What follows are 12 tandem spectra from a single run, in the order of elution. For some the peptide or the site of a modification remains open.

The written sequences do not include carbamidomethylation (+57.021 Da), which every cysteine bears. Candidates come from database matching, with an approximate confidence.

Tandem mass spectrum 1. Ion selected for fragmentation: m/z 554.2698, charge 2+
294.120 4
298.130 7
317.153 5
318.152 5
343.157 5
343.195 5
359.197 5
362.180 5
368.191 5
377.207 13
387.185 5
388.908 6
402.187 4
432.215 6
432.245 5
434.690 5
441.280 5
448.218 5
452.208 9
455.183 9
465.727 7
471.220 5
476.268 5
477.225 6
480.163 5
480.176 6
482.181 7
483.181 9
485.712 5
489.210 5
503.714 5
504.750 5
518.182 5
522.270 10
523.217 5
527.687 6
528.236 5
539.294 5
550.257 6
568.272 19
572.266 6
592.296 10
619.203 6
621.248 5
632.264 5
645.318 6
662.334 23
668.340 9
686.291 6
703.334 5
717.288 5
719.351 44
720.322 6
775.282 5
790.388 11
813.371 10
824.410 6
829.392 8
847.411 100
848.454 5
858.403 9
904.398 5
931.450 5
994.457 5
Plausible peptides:
#1 LM[+15.9949]GAGADVTEK, probability 99%
Cleavages seen: 7 of 10; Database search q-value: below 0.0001; Stretches of unproven order: A6-D7, T9-K11
Assignments:
- 318.152: b3
- 343.157: int(GADV)
- 359.197: y3-H2O
- 377.207: y3
- 387.185: y8-NH3^2
- 476.268: y4
- 489.210: y10-NH3^2
- 522.270: p-CH4SO^2
- 568.272: b7-CH4SO
- 632.264: b7
- 645.318: y6-NH3
- 662.334: y6
- 719.351: y7
- 790.388: y8
- 829.392: y9-H2O
- 847.411: y9
- 994.457: y10

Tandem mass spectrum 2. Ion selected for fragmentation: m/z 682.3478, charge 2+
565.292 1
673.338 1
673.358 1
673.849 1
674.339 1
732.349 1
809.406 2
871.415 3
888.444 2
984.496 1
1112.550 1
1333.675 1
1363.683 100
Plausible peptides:
#1 SFQICGSVRPGR, probability 60%
Assignments:
- 565.292: y10^2
- 673.338: p-H2O^2
- 871.415: y8-NH3
- 888.444: y8
- 984.496: y9-NH3
- 1112.550: y10-NH3
- 1363.683: p

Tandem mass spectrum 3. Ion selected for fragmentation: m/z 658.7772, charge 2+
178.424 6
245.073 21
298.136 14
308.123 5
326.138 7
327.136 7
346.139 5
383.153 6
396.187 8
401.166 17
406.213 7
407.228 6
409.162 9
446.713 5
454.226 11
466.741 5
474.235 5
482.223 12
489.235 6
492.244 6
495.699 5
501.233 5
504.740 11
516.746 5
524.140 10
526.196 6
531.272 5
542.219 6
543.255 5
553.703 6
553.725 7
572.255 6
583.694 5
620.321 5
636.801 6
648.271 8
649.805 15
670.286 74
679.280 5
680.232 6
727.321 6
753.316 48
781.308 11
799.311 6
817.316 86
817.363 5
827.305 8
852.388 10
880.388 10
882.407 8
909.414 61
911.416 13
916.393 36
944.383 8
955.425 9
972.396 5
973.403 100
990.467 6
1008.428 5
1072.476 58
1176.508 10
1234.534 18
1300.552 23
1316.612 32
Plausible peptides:
#1 EDVGVM[+15.9949]CSEFK, probability 99%
Cleavages seen: 5 of 10; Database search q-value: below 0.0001; Stretches of unproven order: E1-D2, C7-K11
Assignments:
- 245.073: b2
- 326.138: b3-H2O
- 327.136: y5-NH3^2
- 383.153: b4-H2O
- 401.166: b4
- 409.162: y6^2
- 482.223: b5-H2O
- 492.244: y4-H2O
- 670.286: y5
- 753.316: y6-CH4SO
- 799.311: y6-H2O
- 817.316: y6
- 852.388: y7-CH4SO
- 909.414: y8-CH4SO
- 916.393: y7
- 973.403: y8
- 1072.476: y9

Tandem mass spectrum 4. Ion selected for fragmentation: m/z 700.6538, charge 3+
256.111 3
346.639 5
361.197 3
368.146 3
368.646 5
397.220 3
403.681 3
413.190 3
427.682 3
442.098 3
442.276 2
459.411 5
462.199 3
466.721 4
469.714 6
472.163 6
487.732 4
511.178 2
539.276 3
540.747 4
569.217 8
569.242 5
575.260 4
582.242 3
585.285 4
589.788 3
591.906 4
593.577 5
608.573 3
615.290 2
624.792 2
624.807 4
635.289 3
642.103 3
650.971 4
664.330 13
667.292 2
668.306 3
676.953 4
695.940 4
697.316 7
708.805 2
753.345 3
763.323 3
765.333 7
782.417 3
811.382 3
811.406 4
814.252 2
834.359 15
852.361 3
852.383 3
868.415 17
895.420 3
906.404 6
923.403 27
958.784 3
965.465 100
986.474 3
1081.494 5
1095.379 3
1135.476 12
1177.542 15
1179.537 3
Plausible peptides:
#1 SHSCPPVSAPDPPSADTQLH, probability 99%
Cleavages seen: 10 of 19; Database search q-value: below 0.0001; Stretches of unproven order: S1-C4, P6-V7, P13-S14, A15-T17, Q18-H20
Assignments:
- 397.220: y3
- 462.199: b9^2
- 472.163: b4
- 540.747: y10^2
- 569.217: b5
- 624.792: y12^2
- 667.292: y6-NH3
- 668.306: y13^2
- 708.805: b14^2
- 753.345: y7-H2O
- 765.333: b7
- 834.359: b8-H2O
- 852.361: b8
- 868.415: y8
- 923.403: b9
- 965.465: y9
- 1135.476: b11
- 1177.542: y11

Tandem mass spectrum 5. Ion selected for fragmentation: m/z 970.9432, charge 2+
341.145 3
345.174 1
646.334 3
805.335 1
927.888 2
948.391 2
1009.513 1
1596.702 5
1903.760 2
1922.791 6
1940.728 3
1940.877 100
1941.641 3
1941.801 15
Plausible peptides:
#1 SKEPNCSEYSLPICTR, probability 60%
Assignments:
- 345.174: b3
- 646.334: y5
- 1009.513: y8
- 1596.702: y13
- 1940.877: p

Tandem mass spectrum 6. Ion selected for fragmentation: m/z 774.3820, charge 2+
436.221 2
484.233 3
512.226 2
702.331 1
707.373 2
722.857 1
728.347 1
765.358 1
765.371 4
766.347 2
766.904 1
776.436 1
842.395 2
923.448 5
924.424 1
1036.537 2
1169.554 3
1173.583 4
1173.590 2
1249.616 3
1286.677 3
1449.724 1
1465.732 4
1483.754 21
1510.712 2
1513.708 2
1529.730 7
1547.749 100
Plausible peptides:
#1 NM[+15.9949]LHITDTGIGMTK, probability 90%
Cleavages seen: 7 of 13; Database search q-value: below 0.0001; Stretches of unproven order: N1-M2, T6-D7, T8-I10, M12-K14
Assignments:
- 436.221: y4
- 484.233: a4
- 512.226: b4
- 707.373: y7
- 765.371: p-H2O^2
- 923.448: y9
- 924.424: b8-H2O
- 1036.537: y10
- 1169.554: b11
- 1173.590: y11
- 1286.677: y12
- 1547.749: p

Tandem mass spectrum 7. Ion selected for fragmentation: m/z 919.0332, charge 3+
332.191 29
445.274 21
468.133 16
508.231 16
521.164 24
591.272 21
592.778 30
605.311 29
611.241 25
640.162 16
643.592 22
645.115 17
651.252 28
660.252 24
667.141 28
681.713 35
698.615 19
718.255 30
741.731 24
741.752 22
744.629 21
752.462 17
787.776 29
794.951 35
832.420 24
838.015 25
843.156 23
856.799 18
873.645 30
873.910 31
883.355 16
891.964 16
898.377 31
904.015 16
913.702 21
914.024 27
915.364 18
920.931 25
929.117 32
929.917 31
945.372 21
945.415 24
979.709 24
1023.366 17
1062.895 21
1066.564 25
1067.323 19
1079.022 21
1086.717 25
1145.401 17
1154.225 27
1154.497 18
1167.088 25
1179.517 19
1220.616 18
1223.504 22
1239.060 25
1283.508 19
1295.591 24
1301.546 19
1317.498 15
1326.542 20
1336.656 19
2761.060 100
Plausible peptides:
#1 DGSDEEHCELQCNPGM[+15.9949]FQCIQGK, probability 60%
Assignments:
- 332.191: y3
- 445.274: y4
- 521.164: b9-H2O^2
- 591.272: y10^2
- 605.311: y5
- 787.776: b13^2
- 1283.508: y21-NH3^2
- 1295.591: y11

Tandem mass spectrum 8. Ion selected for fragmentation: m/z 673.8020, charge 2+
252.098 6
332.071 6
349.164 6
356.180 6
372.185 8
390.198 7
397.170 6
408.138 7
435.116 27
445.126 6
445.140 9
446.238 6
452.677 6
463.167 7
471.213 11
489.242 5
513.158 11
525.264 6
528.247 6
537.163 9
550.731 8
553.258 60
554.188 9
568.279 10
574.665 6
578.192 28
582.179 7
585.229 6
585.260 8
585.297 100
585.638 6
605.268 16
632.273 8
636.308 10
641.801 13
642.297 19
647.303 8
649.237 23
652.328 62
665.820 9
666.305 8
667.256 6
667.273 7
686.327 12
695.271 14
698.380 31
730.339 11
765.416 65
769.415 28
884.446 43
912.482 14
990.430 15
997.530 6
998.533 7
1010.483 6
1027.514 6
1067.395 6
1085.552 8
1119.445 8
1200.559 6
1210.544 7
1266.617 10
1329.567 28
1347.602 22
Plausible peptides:
#1 M[+15.9949]DGDFLVYENK, probability 99%
Cleavages seen: 6 of 10; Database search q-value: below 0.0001; Stretches of unproven order: M1-G3, E9-K11
Assignments:
- 372.185: y3-H2O
- 390.198: y3
- 435.116: b4
- 553.258: y4
- 554.188: a5
- 582.179: b5
- 641.801: p-CH4SO^2
- 642.297: p-CH4SO^2 13C
- 652.328: y5
- 667.273: a6
- 695.271: b6
- 730.339: b7-CH4SO
- 765.416: y6
- 912.482: y7
- 1010.483: y8-NH3
- 1027.514: y8

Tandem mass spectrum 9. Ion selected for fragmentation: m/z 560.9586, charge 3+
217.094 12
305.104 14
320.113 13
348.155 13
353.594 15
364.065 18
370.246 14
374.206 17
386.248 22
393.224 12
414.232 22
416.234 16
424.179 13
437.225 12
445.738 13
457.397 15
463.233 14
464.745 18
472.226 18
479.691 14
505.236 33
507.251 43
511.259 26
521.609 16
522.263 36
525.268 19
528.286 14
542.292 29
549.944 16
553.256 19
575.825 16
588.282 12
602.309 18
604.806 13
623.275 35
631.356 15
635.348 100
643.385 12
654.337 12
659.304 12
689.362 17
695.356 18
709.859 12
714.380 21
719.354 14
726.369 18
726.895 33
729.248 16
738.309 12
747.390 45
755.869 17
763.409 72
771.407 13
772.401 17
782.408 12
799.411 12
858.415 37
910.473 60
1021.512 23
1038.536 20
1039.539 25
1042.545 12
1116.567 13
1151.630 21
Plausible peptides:
#1 TQGDKLQFQLEAFR, probability 99%
Cleavages seen: 7 of 13; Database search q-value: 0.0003; From protein: Zona pellucida sperm-binding protein 3 (LOC109059198, A0A9Q9W3M4); Position in protein: 347-360; Stretches of unproven order: T1-K5, A12-R14
Assignments:
- 348.155: int(EAF)
- 370.246: int(KLQ)
- 393.224: y3
- 414.232: int(GDKL)
- 505.236: y4-NH3
- 511.259: y8-NH3^2
- 522.263: y4
- 631.356: y10-H2O^2
- 635.348: y5
- 689.362: y11-NH3^2
- 763.409: y6
- 771.407: b7
- 910.473: y7
- 1021.512: y8-NH3
- 1038.536: y8
- 1039.539: y8 13C
- 1151.630: y9

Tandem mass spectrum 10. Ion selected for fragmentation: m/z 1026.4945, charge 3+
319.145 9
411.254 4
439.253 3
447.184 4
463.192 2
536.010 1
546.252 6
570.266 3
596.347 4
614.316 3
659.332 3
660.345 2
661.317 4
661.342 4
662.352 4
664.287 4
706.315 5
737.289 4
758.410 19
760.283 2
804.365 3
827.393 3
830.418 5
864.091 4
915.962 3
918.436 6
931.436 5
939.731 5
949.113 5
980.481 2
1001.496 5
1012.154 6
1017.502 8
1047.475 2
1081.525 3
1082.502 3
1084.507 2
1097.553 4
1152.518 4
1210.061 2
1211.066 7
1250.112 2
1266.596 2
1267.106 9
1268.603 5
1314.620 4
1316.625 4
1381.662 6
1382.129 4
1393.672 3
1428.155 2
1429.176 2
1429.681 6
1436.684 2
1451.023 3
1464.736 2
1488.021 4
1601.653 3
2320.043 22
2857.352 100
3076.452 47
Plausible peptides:
#1 GYPEVLVCEAEGNPKPTISWSVSSNDNK, probability 90%
Cleavages seen: 11 of 27; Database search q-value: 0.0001; Stretches of unproven order: G1-Y2, P3-E4, G12-N13, P14-V22, S23-K28
Assignments:
- 439.253: int(PEVL)
- 447.184: b4
- 546.252: b5
- 659.332: b6
- 664.287: y6
- 758.410: b7
- 830.418: y15^2
- 915.962: y17^2
- 918.436: b8
- 980.481: y18^2
- 1047.475: b9
- 1210.061: y22^2
- 1266.596: y23^2
- 1429.176: y26^2
- 1429.681: y26^2 13C
- 2320.043: y21
- 2857.352: y26

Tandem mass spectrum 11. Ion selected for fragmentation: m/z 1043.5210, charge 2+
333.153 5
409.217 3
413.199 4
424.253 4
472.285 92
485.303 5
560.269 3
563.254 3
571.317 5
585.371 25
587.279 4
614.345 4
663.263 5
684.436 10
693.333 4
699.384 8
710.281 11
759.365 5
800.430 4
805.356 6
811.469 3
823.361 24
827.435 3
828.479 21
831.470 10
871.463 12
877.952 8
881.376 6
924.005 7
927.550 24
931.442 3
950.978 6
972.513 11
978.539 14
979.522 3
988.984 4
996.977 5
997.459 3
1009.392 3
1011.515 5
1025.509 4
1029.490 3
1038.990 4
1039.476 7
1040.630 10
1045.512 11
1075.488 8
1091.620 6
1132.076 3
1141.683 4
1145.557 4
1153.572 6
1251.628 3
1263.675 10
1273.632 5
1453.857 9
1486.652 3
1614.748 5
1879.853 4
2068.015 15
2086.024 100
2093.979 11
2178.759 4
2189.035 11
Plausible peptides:
#1 NAFTEM[+15.9949]LGDLFM[+15.9949]VIPSIR, probability 99%
Cleavages seen: 10 of 17; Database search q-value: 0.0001; From protein: Carboxylic ester hydrolase (LOC109063686, A0A9Q9Z3D4); Position in protein: 398-415; Stretches of unproven order: N1-A2, T4-M6, G8-D9, P15-R18
Assignments:
- 333.153: b3
- 472.285: y4
- 585.371: y5
- 684.436: y6
- 710.281: b6
- 759.365: b7-CH4SO
- 805.356: b7-H2O
- 823.361: b7
- 831.470: y7
- 950.978: y16^2
- 978.539: y8
- 1011.515: p-CH4SO^2
- 1091.620: y9
- 1263.675: y11
- 1614.748: b14
- 2086.024: p

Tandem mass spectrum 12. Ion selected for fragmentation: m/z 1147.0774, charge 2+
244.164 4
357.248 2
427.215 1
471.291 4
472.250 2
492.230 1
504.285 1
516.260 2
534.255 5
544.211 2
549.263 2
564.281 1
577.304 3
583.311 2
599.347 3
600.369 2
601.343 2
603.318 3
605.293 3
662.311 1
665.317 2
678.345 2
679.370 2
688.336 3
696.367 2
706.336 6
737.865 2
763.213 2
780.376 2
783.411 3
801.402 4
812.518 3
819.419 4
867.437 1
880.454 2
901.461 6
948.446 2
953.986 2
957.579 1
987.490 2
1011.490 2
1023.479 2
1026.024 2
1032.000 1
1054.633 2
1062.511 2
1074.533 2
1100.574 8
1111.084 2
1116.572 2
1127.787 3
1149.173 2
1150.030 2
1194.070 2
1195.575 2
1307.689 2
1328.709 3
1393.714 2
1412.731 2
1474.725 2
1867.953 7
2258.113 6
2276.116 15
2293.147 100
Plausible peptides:
#1 GITDFATIM[+15.9949]NILSDWQNLPK, probability 99%
Cleavages seen: 13 of 19; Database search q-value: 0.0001; Stretches of unproven order: G1-T3, M9-I11, D14-W15, P19-K20
Assignments:
- 244.164: y2
- 357.248: y3
- 471.291: y4
- 534.255: b5
- 544.211: int(DWQN)
- 599.347: y5
- 605.293: b6
- 678.345: a7
- 688.336: b7-H2O
- 706.336: b7
- 737.865: y12^2
- 801.402: b8-H2O
- 819.419: b8
- 880.454: y15^2
- 948.446: b9-H2O
- 953.986: y16^2
- 987.490: y8
- 1011.490: y17^2
- 1100.574: y9
- 1393.714: b13
- 1474.725: y12
- 2293.147: p

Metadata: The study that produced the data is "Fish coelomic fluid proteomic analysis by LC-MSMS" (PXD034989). Proteins were digested with trypsin. The mass spectrometer used for acquisition was timsTOF Pro.